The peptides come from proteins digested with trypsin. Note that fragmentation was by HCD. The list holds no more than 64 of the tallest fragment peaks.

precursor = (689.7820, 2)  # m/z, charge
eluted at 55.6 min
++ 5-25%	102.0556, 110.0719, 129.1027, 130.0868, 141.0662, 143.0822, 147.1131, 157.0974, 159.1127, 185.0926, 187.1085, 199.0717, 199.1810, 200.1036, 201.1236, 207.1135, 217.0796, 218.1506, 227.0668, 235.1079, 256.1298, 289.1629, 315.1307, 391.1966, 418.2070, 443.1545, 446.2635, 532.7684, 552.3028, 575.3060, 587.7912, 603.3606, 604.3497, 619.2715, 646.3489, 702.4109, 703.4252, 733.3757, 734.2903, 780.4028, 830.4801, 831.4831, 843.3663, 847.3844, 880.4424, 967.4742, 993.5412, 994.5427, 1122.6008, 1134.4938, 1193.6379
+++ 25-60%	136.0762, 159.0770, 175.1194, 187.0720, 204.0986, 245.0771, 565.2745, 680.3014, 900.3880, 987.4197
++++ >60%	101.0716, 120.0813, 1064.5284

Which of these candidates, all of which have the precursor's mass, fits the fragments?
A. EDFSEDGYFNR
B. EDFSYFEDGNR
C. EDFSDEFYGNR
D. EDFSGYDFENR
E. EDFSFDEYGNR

EDFSGYDFENR, candidate D.

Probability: 99%
Peaks accounted for: [(120.0813, "F immonium"), (900.3880, "y7"), (680.3014, "y5"), (987.4197, "y8"), (565.2745, "y4"), (245.0771, "b2"), (136.0762, "Y immonium"), (175.1194, "y1"), (289.1629, "y2"), (227.0668, "b2-H2O"), (843.3663, "y6"), (102.0556, "a1"), (1134.4938, "y9"), (217.0796, "a2"), (418.2070, "y3")]
Further peaks fit a co-eluting peptide: DAQPSFSAEDIAK, charge 2, m/z 689.83; its peaks: y1 147.1131, b2 187.0720, y2 218.1506, b3 315.1307, y4 446.2635, y5 575.3060, y7 733.3757, y8 880.4424, y9 967.4742, y10 1064.5284